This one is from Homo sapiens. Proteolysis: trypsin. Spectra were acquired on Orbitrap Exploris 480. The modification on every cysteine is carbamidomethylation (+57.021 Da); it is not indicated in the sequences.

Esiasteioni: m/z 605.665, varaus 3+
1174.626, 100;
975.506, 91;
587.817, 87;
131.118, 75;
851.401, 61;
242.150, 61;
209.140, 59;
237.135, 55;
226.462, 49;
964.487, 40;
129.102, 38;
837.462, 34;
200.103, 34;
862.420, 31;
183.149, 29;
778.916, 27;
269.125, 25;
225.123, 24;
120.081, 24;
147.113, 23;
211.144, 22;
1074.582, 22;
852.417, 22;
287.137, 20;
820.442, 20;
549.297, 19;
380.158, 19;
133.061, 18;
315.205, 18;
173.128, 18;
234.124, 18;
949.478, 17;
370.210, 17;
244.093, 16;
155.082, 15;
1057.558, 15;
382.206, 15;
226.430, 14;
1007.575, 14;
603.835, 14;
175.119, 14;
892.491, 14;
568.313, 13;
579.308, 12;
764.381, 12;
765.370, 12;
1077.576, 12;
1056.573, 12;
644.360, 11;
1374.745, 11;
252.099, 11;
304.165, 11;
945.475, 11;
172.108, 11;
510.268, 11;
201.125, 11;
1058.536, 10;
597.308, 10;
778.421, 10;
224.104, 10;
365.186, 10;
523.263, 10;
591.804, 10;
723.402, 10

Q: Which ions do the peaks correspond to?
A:
147.113  y1 +K
764.381  y6
851.401  y7 +S
964.487  y8 +L
1077.576  y9 +L
1174.626  y10 +P
587.817  y10(2+)
644.360  y11(2+) +L
1374.745  y12 +S
723.402  y13(2+) +A
242.150  b2 +LQ
370.210  b3 +Q
129.102  y1-18
579.308  y10-17(2+)
778.421  y14-18(2+)
778.916  y14-17(2+)
225.123  b2-17
510.268  b5-18
269.125  int QAS-18
287.137  int QAS

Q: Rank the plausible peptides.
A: LQQASLPLLSNTNCKK (high, 99%)

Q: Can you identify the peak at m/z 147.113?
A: It is y1 at m/z 147.113: the last residue (K), charge 1+.

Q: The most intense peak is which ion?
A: m/z 1174.626: y10, the last 10 residues (PLLSNTNCKK), charge 1+.

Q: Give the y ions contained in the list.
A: y1, y6, y7, y8, y9, y10, y11, y12 and y13.

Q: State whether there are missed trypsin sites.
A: The enzyme failed to cut after K15, giving a count of 1.